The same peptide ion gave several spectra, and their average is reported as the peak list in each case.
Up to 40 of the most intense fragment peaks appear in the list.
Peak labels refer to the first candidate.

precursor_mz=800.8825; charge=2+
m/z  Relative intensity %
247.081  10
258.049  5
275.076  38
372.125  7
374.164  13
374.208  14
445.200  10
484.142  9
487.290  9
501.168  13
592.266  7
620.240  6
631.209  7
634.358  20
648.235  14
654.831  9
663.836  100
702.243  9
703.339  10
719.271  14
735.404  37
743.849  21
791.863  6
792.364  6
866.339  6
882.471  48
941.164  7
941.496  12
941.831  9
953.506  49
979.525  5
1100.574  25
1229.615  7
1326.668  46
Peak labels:
ion	m/z
y4	374.208
y5	487.290
y6	634.358
y7	735.404
y8	882.471
y9	953.506
y10	1100.574
y11	1229.615
y12	1326.668
y12(2+)	663.836
y13(2+)	743.849
b2	275.076
b3	372.125
b4	501.168
b5	648.235
b6	719.271
b7	866.339
y12-H2O(2+)	654.831
b2-NH3	258.049
b4-NH3	484.142
b5-NH3	631.209
b6-NH3	702.243
a2	247.081
a5	620.240
prec-H2O(2+)	791.863
prec-NH3(2+)	792.364
internal PEF	374.164
internal PEFA	445.200
internal PEFAF	592.266
Peptide: NC[+57.0215]PEFAFTFLGAAR
Estimated confidence: 99%
Modifications: carbamidomethylation on C2
Stretches of unproven order: G11-R14

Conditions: The sample under study is from Zea mays. The method of fragmentation was CID.